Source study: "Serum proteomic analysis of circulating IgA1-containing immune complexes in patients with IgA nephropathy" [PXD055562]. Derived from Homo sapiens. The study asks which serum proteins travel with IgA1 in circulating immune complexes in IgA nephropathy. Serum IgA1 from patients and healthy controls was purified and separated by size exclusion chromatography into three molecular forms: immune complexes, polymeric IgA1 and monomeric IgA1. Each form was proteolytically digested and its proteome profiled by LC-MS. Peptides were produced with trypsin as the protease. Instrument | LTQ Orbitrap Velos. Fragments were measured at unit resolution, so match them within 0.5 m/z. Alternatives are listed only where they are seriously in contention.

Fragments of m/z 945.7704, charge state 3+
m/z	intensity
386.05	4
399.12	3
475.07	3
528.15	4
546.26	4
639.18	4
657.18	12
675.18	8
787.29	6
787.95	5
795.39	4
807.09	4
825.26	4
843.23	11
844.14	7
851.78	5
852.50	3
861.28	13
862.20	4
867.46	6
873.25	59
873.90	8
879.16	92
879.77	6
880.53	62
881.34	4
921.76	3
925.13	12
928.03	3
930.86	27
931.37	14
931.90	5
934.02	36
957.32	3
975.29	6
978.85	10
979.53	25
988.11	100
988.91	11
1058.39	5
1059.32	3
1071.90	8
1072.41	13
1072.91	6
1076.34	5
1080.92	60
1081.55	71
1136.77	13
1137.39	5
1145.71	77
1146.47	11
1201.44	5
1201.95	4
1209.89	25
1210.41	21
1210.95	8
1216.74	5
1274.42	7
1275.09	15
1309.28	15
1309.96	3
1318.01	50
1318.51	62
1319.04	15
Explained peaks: y16(2+) (880.53), y17(2+) (930.86), y18(2+) (988.11), y19(2+) (1080.92), y20(2+) (1145.71), y21(2+) (1209.89), y23(2+) (1318.51), y23(3+) (879.16), b5 (546.26), b6 (675.18), b7 (861.28), b8 (975.29), b9 (1076.34), y20-18(2+) (1136.77), y23-18(2+) (1309.28), b4-18 (399.12), b5-18 (528.15), b6-18 (657.18), b8-18 (957.32), b9-18 (1058.39), b7-18 or y15-18(2+) (843.23), b7 isotope (862.20), b9-18 isotope (1059.32)
Plausible peptides:
  TVSEEEWNTGETYTCVVAHEALPNR (0.99)
Modified residues: none
Formula: C121H183N33O44S
Monoisotopic mass: 2834.2817 Da
Mass error: +2.7 ppm
Share of listed intensity explained: 55%
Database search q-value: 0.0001
Protein match: Immunoglobulin heavy constant mu (IGHM, P01871)
Organism: Homo sapiens
Observed mass: 2834.289 Da
Termini: one end was not made by the enzyme